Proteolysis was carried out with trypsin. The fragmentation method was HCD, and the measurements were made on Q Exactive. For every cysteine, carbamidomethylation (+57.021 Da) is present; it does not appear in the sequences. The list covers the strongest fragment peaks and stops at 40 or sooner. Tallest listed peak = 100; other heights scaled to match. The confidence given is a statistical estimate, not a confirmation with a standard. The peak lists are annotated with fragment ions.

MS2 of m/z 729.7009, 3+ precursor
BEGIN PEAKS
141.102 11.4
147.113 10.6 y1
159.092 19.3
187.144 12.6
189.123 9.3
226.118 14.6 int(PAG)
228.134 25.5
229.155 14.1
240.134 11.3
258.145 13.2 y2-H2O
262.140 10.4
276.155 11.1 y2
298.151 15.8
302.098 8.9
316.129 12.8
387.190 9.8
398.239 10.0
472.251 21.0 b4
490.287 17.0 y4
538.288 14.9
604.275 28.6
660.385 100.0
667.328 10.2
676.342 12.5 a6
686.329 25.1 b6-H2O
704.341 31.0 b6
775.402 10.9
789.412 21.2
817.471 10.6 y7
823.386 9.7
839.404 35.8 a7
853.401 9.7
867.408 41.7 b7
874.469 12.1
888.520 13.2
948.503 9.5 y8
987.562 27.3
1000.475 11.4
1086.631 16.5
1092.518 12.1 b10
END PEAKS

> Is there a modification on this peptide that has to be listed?
No reportable modification.

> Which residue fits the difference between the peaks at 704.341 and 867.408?
That is a gap of 163.067, so it matches tyrosine (Y) (residue mass 163.063).

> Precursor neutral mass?
It is 2186.081 Da, since (m/z − 1.00728) × 3 gives that value.

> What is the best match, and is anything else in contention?
VRTDMTYPAGFMDVITIEK [99%]

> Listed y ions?
y1, y2, y4, y7 and y8.

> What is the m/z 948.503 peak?
m/z 948.503: y8, the last 8 residues (MDVITIEK), charge 1+.

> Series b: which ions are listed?
b4, b6, b7 and b10.

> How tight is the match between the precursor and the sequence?
Against the calculated m/z of 729.6990, the error is +2.6 ppm.